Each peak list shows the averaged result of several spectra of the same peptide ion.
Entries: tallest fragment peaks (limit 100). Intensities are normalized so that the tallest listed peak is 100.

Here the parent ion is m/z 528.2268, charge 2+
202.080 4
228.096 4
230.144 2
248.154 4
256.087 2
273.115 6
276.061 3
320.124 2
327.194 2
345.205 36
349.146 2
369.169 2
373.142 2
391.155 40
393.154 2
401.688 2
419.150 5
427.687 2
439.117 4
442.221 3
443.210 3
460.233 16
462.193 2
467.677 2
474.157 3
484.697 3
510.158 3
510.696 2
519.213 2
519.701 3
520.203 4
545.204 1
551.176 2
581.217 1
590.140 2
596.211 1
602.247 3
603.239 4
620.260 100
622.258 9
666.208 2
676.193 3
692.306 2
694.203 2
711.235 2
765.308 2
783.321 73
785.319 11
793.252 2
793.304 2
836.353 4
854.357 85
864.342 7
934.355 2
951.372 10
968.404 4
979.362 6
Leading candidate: SNAYC[+57.0215]DPTK
Confidence in the match: high
Formula: C43H66N12O17S; Calculated monoisotopic mass: 1054.4390 Da; Explained intensity: 78%; Protein: Endochitinase B (CHIB, P29023); Protein positions: 158-166; Protein's organism: Zea mays; Stretches of unproven order: T8-K9
Annotated peaks: 248.154 -> y2, 345.205 -> y3, 460.233 -> y4, 620.260 -> y5, 783.321 -> y6, 854.357 -> y7, 427.687 -> y7++, 968.404 -> y8, 484.697 -> y8++, 202.080 -> b2, 273.115 -> b3, 596.211 -> b5, 711.235 -> b6, 230.144 -> y2-H2O, 327.194 -> y3-H2O, 442.221 -> y4-H2O, 443.210 -> y4-NH3, 602.247 -> y5-H2O, 603.239 -> y5-NH3, 765.308 -> y6-H2O, 836.353 -> y7-H2O, 951.372 -> y8-NH3, 256.087 -> b3-NH3, 419.150 -> b4-NH3, 694.203 -> b6-NH3, 519.213 -> precursor-H2O++, 519.701 -> precursor-NH3++, 276.061 -> internal-C[+57.0215]D, 349.146 -> internal-NAY, 439.117 -> internal-YC[+57.0215]D, 474.157 -> internal-C[+57.0215]DPT, 510.158 -> internal-AYC[+57.0215]D, 520.203 -> precursor-NH3++ iso1

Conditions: Sample source (organism): Zea mays. For these spectra the fragmentation method was CID.